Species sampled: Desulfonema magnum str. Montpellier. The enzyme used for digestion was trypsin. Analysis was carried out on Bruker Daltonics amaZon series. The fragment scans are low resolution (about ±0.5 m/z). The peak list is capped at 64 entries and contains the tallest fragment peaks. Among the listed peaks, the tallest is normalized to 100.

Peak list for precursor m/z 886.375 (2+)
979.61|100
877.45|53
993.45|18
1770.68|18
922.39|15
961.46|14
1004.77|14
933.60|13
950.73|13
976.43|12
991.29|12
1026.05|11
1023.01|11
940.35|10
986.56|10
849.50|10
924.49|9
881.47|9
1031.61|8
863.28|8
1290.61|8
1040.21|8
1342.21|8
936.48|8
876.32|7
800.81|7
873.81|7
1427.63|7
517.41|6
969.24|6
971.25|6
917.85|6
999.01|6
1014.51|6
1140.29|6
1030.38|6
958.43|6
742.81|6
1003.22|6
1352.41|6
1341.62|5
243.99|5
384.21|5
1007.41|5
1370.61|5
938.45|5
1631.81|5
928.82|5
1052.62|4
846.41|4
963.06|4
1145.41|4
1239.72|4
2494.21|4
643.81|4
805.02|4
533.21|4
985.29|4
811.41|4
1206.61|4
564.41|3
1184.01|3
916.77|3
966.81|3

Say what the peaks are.
243.99 (y2), 742.81 (y13++), 877.45 (p-H2O++), 922.39 (b7-H2O), 940.35 (b7), 961.46 (y9-H2O), 979.61 (y9), 993.45 (b8-H2O), 1140.29 (b9), 1427.63 (b12)

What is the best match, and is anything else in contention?
TWNMEMFAEVMGTPK, probability 99%

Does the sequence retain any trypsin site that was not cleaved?
None were missed.

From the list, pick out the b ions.
b7, b9 and b12.